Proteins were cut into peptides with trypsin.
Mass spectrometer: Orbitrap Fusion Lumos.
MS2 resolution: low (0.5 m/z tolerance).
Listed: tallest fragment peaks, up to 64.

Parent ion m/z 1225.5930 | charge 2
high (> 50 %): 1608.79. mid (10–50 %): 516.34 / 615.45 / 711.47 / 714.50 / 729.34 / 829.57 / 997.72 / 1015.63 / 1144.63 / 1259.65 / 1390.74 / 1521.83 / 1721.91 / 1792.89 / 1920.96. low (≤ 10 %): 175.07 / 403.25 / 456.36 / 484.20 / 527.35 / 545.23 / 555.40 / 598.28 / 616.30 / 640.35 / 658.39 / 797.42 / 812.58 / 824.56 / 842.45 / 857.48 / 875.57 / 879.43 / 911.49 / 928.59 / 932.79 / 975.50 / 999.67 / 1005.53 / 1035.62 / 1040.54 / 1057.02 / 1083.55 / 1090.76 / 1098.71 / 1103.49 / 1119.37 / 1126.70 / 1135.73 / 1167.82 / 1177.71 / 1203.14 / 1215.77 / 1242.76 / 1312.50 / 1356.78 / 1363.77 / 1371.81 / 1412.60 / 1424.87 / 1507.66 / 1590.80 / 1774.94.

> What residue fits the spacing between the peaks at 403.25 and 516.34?
The distance between the peaks is 113.09, which fits the residue mass of leucine or isoleucine (L/I), 113.08.

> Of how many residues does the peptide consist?
Peptide length = 23 residues.

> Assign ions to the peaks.
y1: 175.07
y3: 403.25
y4: 516.34
y5: 615.45
y5 13C: 616.30
b7-H2O: 640.35
b7: 658.39
b8-H2O: 711.47
y6: 714.50
b8: 729.34
y7-NH3: 812.58
b9-H2O: 824.56
y7: 829.57
b9: 842.45
b10-H2O: 911.49
y8: 928.59
y9-H2O: 997.72
y9: 1015.63
y10-H2O: 1126.70
y10: 1144.63
y11-NH3: 1242.76
y11: 1259.65
y12: 1390.74
y13: 1521.83
y14-H2O: 1590.80
y14: 1608.79
y15: 1721.91
y16-H2O: 1774.94
y16: 1792.89

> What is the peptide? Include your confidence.
IATGGEEALSMMDESVDVVLLDR
How sure: secure

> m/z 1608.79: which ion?
m/z 1608.79 corresponds to y14, i.e. the last 14 residues (SMMDESVDVVLLDR), charge 1+.

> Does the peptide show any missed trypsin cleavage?
It has none.

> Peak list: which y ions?
y1, y3, y4, y5, y6, y7, y8, y9, y10, y11, y12, y13, y14, y15 and y16.

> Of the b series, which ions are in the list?
b7, b8 and b9.